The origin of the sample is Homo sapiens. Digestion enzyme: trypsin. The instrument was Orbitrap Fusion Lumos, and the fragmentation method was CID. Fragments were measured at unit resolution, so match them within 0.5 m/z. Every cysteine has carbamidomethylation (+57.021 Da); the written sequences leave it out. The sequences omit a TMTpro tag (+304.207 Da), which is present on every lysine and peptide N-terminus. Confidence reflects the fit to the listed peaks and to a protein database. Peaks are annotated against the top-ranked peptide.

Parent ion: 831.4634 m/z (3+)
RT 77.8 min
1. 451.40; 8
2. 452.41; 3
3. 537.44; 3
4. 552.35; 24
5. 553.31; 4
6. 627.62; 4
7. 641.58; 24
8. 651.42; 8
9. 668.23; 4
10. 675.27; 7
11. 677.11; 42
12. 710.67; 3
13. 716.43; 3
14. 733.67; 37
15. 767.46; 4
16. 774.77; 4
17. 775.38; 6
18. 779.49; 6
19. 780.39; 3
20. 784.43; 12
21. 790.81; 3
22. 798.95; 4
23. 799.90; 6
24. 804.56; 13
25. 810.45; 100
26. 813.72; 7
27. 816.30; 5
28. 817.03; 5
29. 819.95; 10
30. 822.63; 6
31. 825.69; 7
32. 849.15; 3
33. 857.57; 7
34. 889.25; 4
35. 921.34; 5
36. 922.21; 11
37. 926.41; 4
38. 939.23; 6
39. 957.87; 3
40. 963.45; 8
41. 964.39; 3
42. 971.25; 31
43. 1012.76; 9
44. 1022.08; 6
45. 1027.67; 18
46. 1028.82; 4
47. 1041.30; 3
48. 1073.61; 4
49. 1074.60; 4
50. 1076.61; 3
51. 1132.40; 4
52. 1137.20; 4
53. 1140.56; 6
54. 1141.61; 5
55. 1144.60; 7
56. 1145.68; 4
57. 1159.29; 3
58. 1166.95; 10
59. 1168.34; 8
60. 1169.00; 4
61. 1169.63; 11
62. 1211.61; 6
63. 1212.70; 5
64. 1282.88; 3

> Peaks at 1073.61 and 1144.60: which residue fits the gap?
Here the gap is 70.99, a match for alanine (A) with its residue mass of 71.04.

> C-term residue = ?
Residue: lysine (K).

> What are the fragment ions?
451.40,y1+
452.41,y1+ isotope
552.35,y2+
553.31,y2+ isotope
641.58,b9++
651.42,y3+
677.11,b10++
716.43,b4+
733.67,b11++
779.49,y4+
780.39,y4+ isotope
784.43,b12++
857.57,b13++
971.25,b15++
1012.76,b16-H2O++
1027.67,y6+
1028.82,y6+ isotope
1073.61,b7+
1140.56,y7+
1141.61,y7+ isotope
1144.60,b8+
1145.68,b8+ isotope
1211.61,y8+
1212.70,y8+ isotope

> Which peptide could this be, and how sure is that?
ANLLNNEAHAITM[Oxidation]QVTK
ID confidence: 99%

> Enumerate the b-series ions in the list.
b4, b7, b8, b9, b10, b11, b12, b13 and b15.

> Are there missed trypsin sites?
Missed cleavages: none.

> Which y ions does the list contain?
y1, y2, y3, y4, y6, y7 and y8.